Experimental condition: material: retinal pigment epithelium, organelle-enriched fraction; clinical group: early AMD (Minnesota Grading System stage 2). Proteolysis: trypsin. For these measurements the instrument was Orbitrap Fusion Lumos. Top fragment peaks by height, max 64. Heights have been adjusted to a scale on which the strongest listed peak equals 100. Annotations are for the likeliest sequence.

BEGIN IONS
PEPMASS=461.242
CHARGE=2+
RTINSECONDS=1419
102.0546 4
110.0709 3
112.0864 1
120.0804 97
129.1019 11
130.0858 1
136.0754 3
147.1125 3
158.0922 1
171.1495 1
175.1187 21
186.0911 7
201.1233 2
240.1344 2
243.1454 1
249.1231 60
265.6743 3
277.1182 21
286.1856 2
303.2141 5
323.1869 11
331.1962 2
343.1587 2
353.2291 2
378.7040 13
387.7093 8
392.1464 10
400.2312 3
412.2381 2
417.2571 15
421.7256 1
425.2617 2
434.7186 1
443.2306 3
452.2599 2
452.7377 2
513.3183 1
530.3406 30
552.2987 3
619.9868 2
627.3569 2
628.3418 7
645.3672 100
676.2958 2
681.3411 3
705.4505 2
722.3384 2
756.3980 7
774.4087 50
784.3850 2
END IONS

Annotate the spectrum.
y5+ 645.3672
immonium F 120.0804
a2+ 249.1231
y6+ 774.4087
y4+ 530.3406
y1+ 175.1187
b2+ 277.1182
y3+ 417.2571
y6-H2O++ 378.7040
y5++ 323.1869
b3+ 392.1464
y6++ 387.7093
y5-NH3+ 628.3418
y6-H2O+ 756.3980
y2+ 303.2141
immonium E 102.0546
y3-NH3+ 400.2312
y4++ 265.6743
y5-H2O+ 627.3569
internal-DLN 343.1587
y2-NH3+ 286.1856
immonium R-NH3 112.0864
y4-NH3+ 513.3183
internal-NK 243.1454
y1-NH3+ 158.0922

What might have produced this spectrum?
#1 FEDLNKR | 0.99

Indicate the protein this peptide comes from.
Guanine nucleotide-binding protein G(i) subunit alpha-1 (GNAI1, P63096), residues 307 to 313; it is shared, with other genes numbering 1.

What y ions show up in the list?
y1, y2, y3, y4, y5 and y6.

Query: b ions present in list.
b2 and b3.

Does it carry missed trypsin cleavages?
Yes, 1; the enzyme did not cut after K6.